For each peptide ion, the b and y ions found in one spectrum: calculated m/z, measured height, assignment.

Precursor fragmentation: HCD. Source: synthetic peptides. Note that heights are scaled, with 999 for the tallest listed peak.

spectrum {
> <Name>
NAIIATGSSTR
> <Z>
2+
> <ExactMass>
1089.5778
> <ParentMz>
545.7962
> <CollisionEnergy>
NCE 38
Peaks
175.119 139 = y1
186.087 771 = b2
276.167 32 = y2
299.171 821 = b3
304.654 3 = y6 2+
363.199 28 = y3
412.255 21 = b4
450.231 37 = y4
483.293 4 = b5
507.252 205 = y5
608.300 338 = y6
679.337 829 = y7
792.421 999 = y8
905.505 214 = y9
976.542 7 = y10
}

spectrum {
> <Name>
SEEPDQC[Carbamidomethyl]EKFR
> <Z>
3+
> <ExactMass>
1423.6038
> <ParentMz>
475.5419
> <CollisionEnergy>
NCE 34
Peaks
175.119 339 = y1
217.082 663 = b2
322.187 199 = y2
370.181 65 = y5 2+
434.211 192 = y6 2+
450.282 116 = y3
491.724 259 = y7 2+
540.251 999 = y8 2+
579.325 145 = y4
604.772 44 = y9 2+
739.356 231 = y5
867.414 206 = y6
982.441 202 = y7
}

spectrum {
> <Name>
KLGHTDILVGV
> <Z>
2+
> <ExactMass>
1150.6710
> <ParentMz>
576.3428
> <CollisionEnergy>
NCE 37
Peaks
118.086 497 = y1
175.108 788 = y2
274.176 90 = y3
326.674 571 = b6 2+
383.216 303 = b7 2+
436.267 109 = b4
439.758 158 = b8 2+
652.341 645 = b6
765.425 999 = b7
878.509 753 = b8
977.578 136 = b9
}

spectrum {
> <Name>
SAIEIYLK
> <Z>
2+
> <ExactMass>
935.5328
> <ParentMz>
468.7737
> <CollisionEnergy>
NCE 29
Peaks
147.113 150 = y1
159.076 480 = b2
260.197 227 = y2
272.160 88 = b3
389.739 155 = y6 2+
401.203 53 = b4
423.260 304 = y3
514.287 6 = b5
536.344 509 = y4
665.387 999 = y5
778.471 872 = y6
849.508 89 = y7
}

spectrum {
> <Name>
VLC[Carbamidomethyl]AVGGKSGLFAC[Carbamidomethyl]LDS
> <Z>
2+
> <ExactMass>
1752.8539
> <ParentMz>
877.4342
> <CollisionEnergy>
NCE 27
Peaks
106.050 8 = y1
213.160 210 = b2
221.077 80 = y2
334.161 155 = y3
373.190 470 = b3
444.228 786 = b4
494.192 397 = y4
521.789 15 = b11 2+
543.296 587 = b5
565.229 143 = y5
595.324 95 = b12 2+
600.317 171 = b6
630.842 145 = b13 2+
657.339 98 = b7
710.857 154 = b14 2+
712.297 151 = y6
767.399 49 = b15 2+
771.358 107 = y15 2+
785.434 74 = b8
824.913 78 = b16 2+
827.900 18 = y16 2+
872.466 114 = b9
929.487 55 = b10
969.435 57 = y9
1042.571 324 = b11
1097.530 69 = y10
1154.551 284 = y11
1189.640 245 = b12
1211.573 999 = y12
1260.677 369 = b13
1310.641 321 = y13
1381.678 210 = y14
1420.708 117 = b14
1541.709 76 = y15
}

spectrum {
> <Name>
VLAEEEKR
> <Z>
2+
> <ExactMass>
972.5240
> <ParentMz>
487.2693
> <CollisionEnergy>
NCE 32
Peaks
175.119 112 = y1
213.160 206 = b2
303.214 118 = y2
437.735 353 = y7 2+
690.342 186 = y5
761.379 999 = y6
874.463 134 = y7
}

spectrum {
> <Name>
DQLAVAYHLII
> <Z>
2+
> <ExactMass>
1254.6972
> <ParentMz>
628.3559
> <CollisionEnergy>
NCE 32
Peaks
132.102 49 = y1
244.093 999 = b2
245.186 25 = y2
357.177 306 = b3
358.270 3 = y3
428.214 128 = b4
449.725 30 = b8 2+
495.329 81 = y4
506.267 6 = b9 2+
658.392 31 = y5
729.429 52 = y6
761.383 6 = b7
828.498 58 = y7
898.442 30 = b8
899.535 72 = y8
1011.526 43 = b9
1012.619 48 = y9
1124.610 10 = b10
}

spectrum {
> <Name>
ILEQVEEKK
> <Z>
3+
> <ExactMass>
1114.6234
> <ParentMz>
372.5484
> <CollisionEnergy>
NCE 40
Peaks
147.113 999 = y1
227.175 240 = b2
275.208 703 = y2
404.250 343 = y3
533.293 393 = y4
632.361 399 = y5
760.420 148 = y6
889.463 111 = y7
}

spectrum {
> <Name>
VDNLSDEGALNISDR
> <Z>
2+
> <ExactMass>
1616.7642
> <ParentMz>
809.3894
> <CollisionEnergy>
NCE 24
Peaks
175.119 71 = y1
215.103 67 = b2
290.146 69 = y2
329.146 489 = b3
377.178 381 = y3
442.230 203 = b4
490.262 152 = y4
529.262 72 = b5
604.305 360 = y5
644.289 73 = b6
645.320 31 = y12 2+
702.342 94 = y13 2+
717.389 307 = y6
759.855 31 = y14 2+
773.331 111 = b7
788.426 130 = y7
830.353 36 = b8
845.448 521 = y8
901.390 89 = b9
974.490 286 = y9
1014.474 58 = b10
1089.517 433 = y10
1128.517 46 = b11
1176.549 999 = y11
1241.601 93 = b12
1289.633 125 = y12
1403.676 24 = y13
1443.660 12 = b14
1518.703 20 = y14
}